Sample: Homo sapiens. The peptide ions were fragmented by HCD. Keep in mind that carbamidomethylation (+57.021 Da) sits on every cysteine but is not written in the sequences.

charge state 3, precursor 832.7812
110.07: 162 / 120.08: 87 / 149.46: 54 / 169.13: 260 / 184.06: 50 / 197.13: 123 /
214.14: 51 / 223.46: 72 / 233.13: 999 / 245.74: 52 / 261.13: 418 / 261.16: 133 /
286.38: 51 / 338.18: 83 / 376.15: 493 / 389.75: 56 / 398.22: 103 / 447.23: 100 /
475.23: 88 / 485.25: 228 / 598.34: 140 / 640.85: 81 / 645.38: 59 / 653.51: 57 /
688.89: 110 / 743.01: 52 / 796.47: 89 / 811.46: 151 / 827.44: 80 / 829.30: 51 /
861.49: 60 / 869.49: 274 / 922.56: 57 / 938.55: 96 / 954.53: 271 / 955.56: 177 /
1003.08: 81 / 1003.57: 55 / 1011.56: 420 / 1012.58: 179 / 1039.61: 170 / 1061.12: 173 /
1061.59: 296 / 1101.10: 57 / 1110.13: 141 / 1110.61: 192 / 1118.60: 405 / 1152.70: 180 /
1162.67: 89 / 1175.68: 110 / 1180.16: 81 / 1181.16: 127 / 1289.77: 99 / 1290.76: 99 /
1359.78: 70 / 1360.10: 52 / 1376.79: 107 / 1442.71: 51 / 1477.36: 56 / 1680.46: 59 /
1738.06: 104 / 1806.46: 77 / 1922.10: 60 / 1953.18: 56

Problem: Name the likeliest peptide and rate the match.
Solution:
* M(+15.99)LDVNGLFTLSHITQLVLSHNK (confidence 0.99)

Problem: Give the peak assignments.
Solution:
110.07  immonium H
120.08  immonium F
197.13  b2-CH4SO+
233.13  a2+
261.13  b2+
261.16  y2+
376.15  b3+
398.22  y3+
447.23  a4+
475.23  b4+
485.25  y4+
598.34  y5+
645.38  y11++
688.89  y12++
869.49  y15++
938.55  y8+
954.53  y17++
1011.56  y18++
1039.61  y9+
1061.12  y19++
1118.60  b20++
1152.70  y10+
1376.79  y12+

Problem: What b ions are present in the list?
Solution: b2, b3, b4 and b20.

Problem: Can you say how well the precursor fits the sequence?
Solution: m/z calculated: 832.7808. Resulting error: +0.5 ppm.

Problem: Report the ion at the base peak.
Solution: For m/z 233.13, the assignment is a2+: the first 2 residues (ML), charge 1+, minus CO.

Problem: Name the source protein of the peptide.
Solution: Ras suppressor protein 1 (RSU1, Q15404), residues 30 to 51.